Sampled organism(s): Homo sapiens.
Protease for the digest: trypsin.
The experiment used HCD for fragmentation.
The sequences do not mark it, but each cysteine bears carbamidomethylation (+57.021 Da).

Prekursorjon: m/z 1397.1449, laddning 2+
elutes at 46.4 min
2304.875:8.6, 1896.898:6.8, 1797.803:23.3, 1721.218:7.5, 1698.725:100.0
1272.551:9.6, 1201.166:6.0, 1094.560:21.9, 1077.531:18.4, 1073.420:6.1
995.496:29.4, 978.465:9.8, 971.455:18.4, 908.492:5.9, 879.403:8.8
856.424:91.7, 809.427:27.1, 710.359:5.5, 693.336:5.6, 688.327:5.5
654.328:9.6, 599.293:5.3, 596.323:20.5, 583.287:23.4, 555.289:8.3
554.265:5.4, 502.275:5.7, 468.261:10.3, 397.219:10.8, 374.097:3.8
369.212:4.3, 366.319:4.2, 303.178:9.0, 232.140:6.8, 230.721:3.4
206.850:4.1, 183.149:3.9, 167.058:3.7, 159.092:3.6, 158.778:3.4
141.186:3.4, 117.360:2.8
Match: GEPLWAQNVVPEAEGEDDPAGEAQAGR with an M+1 precursor
Confidence in the match: 90%
Lower-ranked matches: none
Formula: C118H178N34O45; Monoisotopic mass: 2791.2685 Da; Explained intensity: 77%; From protein: RCC1 domain-containing protein 1 (RCCD1, A6NED2); Location: 107-133; Taxon: Homo sapiens
Marked peaks: y17 = 1698.725, y9 = 856.424, b9 = 995.496, b5 = 583.287, y18 = 1797.803, b10 = 1094.560, internal-PLWAQ = 596.323, b10-17 = 1077.531, y10 = 971.455, internal-PLWA = 468.261, b9-17 = 978.465, b6 = 654.328, y13 = 1272.551, y3 = 303.178, b8-17 = 879.403, a5 = 555.289, y2 = 232.140, y5 = 502.275, y7 = 688.327, internal-PLWAQN = 710.359, immonium W = 159.092